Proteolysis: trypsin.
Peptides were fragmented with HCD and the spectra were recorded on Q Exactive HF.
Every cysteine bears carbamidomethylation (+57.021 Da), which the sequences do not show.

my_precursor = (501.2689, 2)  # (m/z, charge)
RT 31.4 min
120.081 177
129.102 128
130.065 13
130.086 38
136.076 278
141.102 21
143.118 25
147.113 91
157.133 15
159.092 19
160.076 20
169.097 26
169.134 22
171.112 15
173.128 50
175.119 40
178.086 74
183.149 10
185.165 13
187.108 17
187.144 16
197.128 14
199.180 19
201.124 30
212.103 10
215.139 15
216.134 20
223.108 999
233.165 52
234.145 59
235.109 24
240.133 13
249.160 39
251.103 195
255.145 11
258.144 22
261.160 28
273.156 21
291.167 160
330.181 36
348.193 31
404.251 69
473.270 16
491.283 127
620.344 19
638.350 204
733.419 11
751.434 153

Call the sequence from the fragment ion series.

In neutral form, the 2+ precursor at m/z 501.2689 has a mass of 1000.523 Da.

y series read C-terminus first; origin at water plus a proton (19.018):
y1 147.113: +128.095 = K
y2 234.145: +87.032 = S
y3 291.167: +57.022 = G
y4 404.251: +113.084 = L/I
y5 491.283: +87.032 = S
y6 638.350: +147.067 = F
y7 751.434: +113.084 = L/I
From the last y ion to the whole peptide (MH+): 250.10 = tentatively S + Y, order unknown

From these steps alone: <250.10>LFSLGSK. I and L are not distinguished.

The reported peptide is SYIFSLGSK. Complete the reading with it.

Gap 250.10 -> SY (250.095)
Calculated mass 1000.523 Da; observed 1000.523 Da.

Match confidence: 0.99
Peak assignments: imm(F) (120.08), y1-H2O (129.10), y1-NH3 (130.09), imm(Y) (136.08), int(LG-CO) (143.12), y1 (147.11), int(LG) (171.11), int(SL-CO) (173.13), int(SL) (201.12), y2-H2O (216.13), a2 (223.11), int(IF-CO) (233.17), y2 (234.15), int(FS) (235.11), int(SLG-H2O) (240.13), b2 (251.10), int(SLG) (258.14), int(IF) (261.16), y3-H2O (273.16), y3 (291.17), int(IFS-H2O) (330.18), int(IFS) (348.19), y4 (404.25), y5-H2O (473.27), y5 (491.28), y6-H2O (620.34), y6 (638.35), y7-H2O (733.42), y7 (751.43)